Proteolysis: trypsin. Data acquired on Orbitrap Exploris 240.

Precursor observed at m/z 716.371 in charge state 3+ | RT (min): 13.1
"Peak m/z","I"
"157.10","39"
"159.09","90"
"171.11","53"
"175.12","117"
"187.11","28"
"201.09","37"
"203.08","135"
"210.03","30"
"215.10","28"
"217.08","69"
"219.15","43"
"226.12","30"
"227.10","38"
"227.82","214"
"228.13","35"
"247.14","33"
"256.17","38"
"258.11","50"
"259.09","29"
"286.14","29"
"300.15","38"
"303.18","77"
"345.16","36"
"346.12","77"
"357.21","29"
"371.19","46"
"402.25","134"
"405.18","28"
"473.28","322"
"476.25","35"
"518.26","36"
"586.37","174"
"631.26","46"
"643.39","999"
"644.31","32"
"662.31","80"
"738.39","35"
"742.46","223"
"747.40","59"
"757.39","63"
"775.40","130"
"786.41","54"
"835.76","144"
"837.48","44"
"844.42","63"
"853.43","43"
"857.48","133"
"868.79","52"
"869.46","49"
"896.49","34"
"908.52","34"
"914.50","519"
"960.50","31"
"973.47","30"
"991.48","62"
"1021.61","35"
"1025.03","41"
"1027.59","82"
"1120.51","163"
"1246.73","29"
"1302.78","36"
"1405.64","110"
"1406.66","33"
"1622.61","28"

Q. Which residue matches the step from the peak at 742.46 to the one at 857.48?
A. A gap of 115.02 fits aspartate (D), residue mass 115.03.

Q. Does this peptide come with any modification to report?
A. No.

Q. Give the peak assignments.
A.
175.12  y1 +R
303.18  y2 +Q
402.25  y3 +V
473.28  y4 +A
586.37  y5 +L
643.39  y6 +G
742.46  y7 +V
857.48  y8 +D
914.50  y9 +G
1027.59  y10 +L
171.11  b2 +IG
300.15  b3 +E
371.19  b4 +A
518.26  b5 +F
662.31  b7 +SG
775.40  b8 +I
991.48  b10 +SE
1120.51  b11 +E
1405.64  b14 +LGD
896.49  y9-H2O
644.31  b7-H2O
757.39  b8-H2O
844.42  b9-H2O
973.47  b10-H2O
747.40  a8
157.10  int(VG)
187.11  int(DV-CO)
201.09  int(EA)
215.10  int(DV)
217.08  int(SE)
228.13  int(VQ)
258.11  int(GEA)
259.09  int(EE)
346.12  int(SEE)
405.18  int(GEAF)

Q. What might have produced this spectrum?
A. IGEAFSGISEELGDVGLAVQR
Est. probability: 0.99

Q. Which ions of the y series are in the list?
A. y1, y2, y3, y4, y5, y6, y7, y8, y9 and y10.